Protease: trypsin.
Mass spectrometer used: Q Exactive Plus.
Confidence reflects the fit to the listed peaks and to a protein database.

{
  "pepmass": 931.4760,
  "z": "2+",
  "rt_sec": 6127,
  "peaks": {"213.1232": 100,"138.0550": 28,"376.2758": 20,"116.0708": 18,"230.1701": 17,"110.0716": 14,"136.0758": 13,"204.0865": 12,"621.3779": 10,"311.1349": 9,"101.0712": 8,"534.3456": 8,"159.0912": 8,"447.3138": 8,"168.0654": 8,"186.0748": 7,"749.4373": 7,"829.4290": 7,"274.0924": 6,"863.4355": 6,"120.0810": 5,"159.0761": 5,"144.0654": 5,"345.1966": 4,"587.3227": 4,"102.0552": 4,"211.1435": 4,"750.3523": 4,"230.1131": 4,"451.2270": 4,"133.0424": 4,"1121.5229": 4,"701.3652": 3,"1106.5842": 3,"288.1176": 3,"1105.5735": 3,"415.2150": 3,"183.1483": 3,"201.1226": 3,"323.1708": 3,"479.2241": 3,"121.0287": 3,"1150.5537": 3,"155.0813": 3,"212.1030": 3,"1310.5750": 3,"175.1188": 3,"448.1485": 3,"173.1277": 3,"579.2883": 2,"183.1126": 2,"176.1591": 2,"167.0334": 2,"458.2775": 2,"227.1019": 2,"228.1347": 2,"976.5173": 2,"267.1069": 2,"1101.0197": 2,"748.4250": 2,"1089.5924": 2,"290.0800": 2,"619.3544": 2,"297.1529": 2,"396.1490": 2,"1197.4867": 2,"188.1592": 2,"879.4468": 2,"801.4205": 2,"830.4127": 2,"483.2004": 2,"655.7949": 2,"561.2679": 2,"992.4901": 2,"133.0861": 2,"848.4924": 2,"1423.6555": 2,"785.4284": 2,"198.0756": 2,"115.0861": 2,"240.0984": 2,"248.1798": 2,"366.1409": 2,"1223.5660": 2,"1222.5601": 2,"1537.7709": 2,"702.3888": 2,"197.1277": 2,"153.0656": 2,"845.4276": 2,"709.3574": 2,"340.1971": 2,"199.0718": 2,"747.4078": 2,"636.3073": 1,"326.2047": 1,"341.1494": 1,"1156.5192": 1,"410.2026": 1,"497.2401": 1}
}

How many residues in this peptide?
The peptide is 18 residues long.

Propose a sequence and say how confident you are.
SAEC[Carbamidomethyl]PGPAQQGNLLILPP (confidence 99%)

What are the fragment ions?
101.0712: imm. Q, 102.0552: imm. E, 116.0708: y1, 133.0424: imm. C(cam), 159.0761: b2, 213.1232: y2, 288.1176: b3, 297.1529: int(PAQ), 323.1708: int(PGPA), 326.2047: y3, 448.1485: b4, 451.2270: int(PGPAQ), 579.2883: int(PGPAQQ), 1197.4867: b12, 1310.5750: b13, 1423.6555: b14

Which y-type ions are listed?
y1, y2 and y3.

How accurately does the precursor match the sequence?
The calculated m/z comes out at 931.4775, for an error of -1.6 ppm.